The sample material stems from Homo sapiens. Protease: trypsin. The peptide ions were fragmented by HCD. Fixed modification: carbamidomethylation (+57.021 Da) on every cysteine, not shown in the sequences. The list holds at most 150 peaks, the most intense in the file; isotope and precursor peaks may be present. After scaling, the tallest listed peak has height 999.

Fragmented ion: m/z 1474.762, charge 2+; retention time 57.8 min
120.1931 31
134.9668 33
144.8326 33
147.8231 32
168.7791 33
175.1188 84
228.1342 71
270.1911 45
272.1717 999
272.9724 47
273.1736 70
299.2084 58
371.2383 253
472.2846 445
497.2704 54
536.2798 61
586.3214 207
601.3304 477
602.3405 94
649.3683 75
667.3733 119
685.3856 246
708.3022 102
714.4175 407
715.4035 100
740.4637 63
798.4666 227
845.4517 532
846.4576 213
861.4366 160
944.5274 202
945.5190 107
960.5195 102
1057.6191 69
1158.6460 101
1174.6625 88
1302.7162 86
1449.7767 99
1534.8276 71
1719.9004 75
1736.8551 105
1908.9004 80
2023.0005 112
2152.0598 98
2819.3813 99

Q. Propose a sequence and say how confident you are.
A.
  AGVVSTGLIQNGDWTFQTLVM(ox)LETVPR (confidence 0.98)

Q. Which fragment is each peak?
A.
y1 175.1188
b3 228.1342
y2 272.1717
y2+i 273.1736
y3 371.2383
y4 472.2846
b6-H2O 497.2704
y5 601.3304
b8-H2O 667.3733
b8 685.3856
y6 714.4175
b9 798.4666
y7 861.4366
y8 960.5195
y10 1174.6625
y11 1302.7162
y12 1449.7767
y14-NH3 1719.9004
y17 2023.0005

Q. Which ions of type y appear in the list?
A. y1, y2, y3, y4, y5, y6, y7, y8, y10, y11, y12 and y17.

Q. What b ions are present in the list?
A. b3, b8 and b9.